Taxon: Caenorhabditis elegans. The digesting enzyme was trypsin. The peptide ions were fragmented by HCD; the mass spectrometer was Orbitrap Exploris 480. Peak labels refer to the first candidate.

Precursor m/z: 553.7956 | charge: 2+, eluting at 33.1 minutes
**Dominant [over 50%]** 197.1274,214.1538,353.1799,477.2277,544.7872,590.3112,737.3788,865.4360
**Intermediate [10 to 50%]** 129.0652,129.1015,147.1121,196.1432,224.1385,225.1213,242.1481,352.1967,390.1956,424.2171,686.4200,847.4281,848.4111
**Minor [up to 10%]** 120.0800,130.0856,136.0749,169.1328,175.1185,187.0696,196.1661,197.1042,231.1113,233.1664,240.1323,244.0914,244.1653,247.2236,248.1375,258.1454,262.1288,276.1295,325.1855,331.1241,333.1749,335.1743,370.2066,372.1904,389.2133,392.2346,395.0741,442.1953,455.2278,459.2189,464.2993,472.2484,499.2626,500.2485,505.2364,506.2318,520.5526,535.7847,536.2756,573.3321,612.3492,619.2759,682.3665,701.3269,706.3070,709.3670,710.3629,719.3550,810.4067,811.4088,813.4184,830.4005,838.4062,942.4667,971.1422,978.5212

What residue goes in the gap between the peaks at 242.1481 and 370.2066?
The residue matching the gap of 128.0585 is glutamine (Q), residue mass 128.0586.

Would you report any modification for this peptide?
No, none.

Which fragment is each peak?
147.11: y1
333.17: y3
390.20: y4
477.23: y5
590.31: y6
737.38: y7
865.44: y8
978.52: y9
242.15: b2
370.21: b3
129.10: y1-H2O
130.09: y1-NH3
258.15: y2-H2O
459.22: y5-H2O
847.43: y8-H2O
848.41: y8-NH3
424.22: y8-H2O²⁺
224.14: b2-H2O
225.12: b2-NH3
352.20: b3-H2O
353.18: b3-NH3
499.26: b4-H2O
500.25: b4-NH3
612.35: b5-H2O
813.42: b8-H2O
942.47: b9-H2O
214.15: a2
544.79: p-H2O²⁺
187.07: internal-GE
244.09: internal-GGE
331.12: internal-SGGE
389.21: internal-IQF
120.08: immonium F

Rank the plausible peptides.
QIQFLSGGEK
Match confidence: 99%